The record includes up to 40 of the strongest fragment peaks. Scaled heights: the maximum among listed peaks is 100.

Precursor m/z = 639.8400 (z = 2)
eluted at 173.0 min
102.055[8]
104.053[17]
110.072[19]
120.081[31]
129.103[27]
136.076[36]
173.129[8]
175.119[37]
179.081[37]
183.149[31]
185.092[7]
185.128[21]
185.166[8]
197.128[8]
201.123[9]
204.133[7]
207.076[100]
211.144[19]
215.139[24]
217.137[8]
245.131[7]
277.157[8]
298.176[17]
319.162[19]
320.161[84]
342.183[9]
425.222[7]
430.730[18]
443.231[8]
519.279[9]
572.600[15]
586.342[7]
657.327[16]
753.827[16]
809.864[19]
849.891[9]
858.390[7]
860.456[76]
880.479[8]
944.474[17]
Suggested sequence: [+43.0058]-YIVPMLTVDGK
How sure: confident
Also possible: -
Modifications: carbamylation on the N-terminus; Chemical formula: C58H95N13O17S; Calculated monoisotopic mass: 1277.6690 Da; Error: -2.7 ppm; Backbone bonds with an ion: 6 of 10; Protein: Aldo-keto reductase family 1 member A1 (AKR1A1, P14550); Residues: 298-308; Organism: Homo sapiens; Measured neutral mass: 1277.665 Da; Residues the ladder does not order: P4-L6, T7-V8, G10-K11
Marked peaks:
b1+ 207.076
b2+ 320.161
y8+ 860.456
a1+ 179.081
immonium Y 136.076
y1-H2O+ 129.103
int(LT) 215.139
y3+ 319.162
y8++ 430.730
immonium M 104.053
int(PMLTVD) 657.327
y5+ 519.279
int(PML) 342.183
int(TV) 201.123
int(PMLT) 443.231
int(VP) 197.128
int(ML-CO) 217.137
int(TV-CO) 173.129
int(ML) 245.131
y2+ 204.133

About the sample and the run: Source species: Homo sapiens. The sample: material: prostate tissue, formalin-fixed paraffin-embedded; method: Super-SILAC spike-in standard, SAX fractionation, Q Exactive; extract: whole cell protein extract, FASP digest. Digested with trypsin. Peptides were fragmented with HCD.